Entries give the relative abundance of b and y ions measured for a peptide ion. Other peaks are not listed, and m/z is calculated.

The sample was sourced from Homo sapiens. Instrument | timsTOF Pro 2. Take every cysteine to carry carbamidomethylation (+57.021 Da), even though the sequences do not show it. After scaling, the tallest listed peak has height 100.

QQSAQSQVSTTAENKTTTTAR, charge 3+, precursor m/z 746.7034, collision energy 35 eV
344.156 53 b3
347.204 12 y3
415.194 100 b4
446.746 61 y8++
448.251 28 y4
543.252 11 b5
546.786 49 y10++
549.299 11 y5
597.310 58 y11++
630.284 33 b6
647.833 31 y12++
650.347 84 y6
691.350 72 y13++
740.884 55 y14++
804.913 14 y15++
845.406 26 b16++
848.429 58 y16++
857.411 12 b8
912.458 47 y17++
944.443 11 b9
991.493 66 y19++
1055.522 33 y20++
1092.564 23 y10
1294.660 12 y12
1381.692 55 y13

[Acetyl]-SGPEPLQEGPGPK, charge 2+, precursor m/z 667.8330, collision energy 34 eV
413.167 30 b4
455.261 100 y5
584.304 85 y6
825.446 30 y8
880.405 55 b8
922.499 15 y9
1051.542 87 y10
1091.500 69 b11
1148.595 49 y11
1188.553 15 b12

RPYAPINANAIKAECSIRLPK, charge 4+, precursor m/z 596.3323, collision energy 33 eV
244.166 6 y2
293.161 14 b5++
417.224 22 b3
437.252 34 y7++
442.243 40 b8++
488.262 100 b4
499.264 16 b9++
501.774 11 y8++
513.351 30 y4
537.292 20 y9++
585.314 5 b5
591.325 5 b11++
601.340 13 y10++
626.435 42 y5
655.372 34 b12++
657.882 12 y11++
690.891 16 b13++
693.400 20 y12++
698.398 11 b6
713.467 7 y6
785.940 28 y14++
812.441 6 b7
842.962 13 y15++
873.497 25 y7
883.478 13 b8
1002.540 17 y8
1068.558 26 b10
1073.577 30 y9
1201.672 6 y10

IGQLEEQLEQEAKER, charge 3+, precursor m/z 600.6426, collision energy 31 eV
299.171 40 b3
304.162 32 y2
412.255 60 b4
432.257 30 y3
445.222 74 y7++
501.764 20 y8++
503.294 29 y4
565.794 40 y9++
630.315 29 y10++
632.336 50 y5
670.341 10 b6
694.836 44 y11++
751.378 36 y12++
760.395 98 y6
798.399 51 b7
843.918 100 y14++
889.437 32 y7
1002.521 21 y8
1130.580 36 y9
1259.623 20 y10
1388.665 10 y11

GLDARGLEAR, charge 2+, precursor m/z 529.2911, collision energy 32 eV
246.156 52 y2
545.304 86 y5
570.299 100 b6
812.426 22 b8
887.469 78 y8

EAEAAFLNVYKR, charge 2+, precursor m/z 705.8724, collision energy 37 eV
201.087 83 b2
330.130 100 b3
401.167 45 b4
466.277 36 y3
472.204 39 b5
565.346 17 y4
679.389 89 y5
792.473 42 y6
939.541 48 y7
945.468 20 b9
1010.578 55 y8
1081.615 86 y9
1210.658 38 y10

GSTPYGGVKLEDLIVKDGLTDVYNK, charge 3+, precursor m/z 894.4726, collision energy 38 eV
261.156 52 y2
343.161 22 b4
424.219 37 y3
523.287 22 y4
576.798 31 y10++
626.333 51 y11++
638.314 37 y5
659.338 36 b13++
682.875 100 y12++
715.880 75 b14++
739.362 27 y6
739.417 41 y13++
861.451 21 y15++
909.468 13 y8
960.515 11 b10
972.028 11 b19++
982.041 26 y17++
1024.495 18 y9
1088.597 49 y20++
1129.599 26 b22++
1152.589 24 y10
1204.584 27 b12
1218.655 35 y22++
1251.658 41 y11
1268.152 54 b24++
1269.178 32 y23++
1317.668 56 b13
1529.821 47 b15

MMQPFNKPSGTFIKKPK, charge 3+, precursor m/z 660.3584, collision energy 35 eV
244.166 55 y2
250.681 77 y4++
263.088 37 b2
372.261 24 y3
391.147 100 b3
459.792 23 y8++
500.355 59 y4
551.835 42 y10++
613.440 24 y5
615.882 34 y11++
672.904 76 y12++
740.360 22 b13++
760.508 13 y6
794.964 81 y14++
918.577 14 y8
924.514 54 y16++
1005.609 24 y9
1102.662 69 y10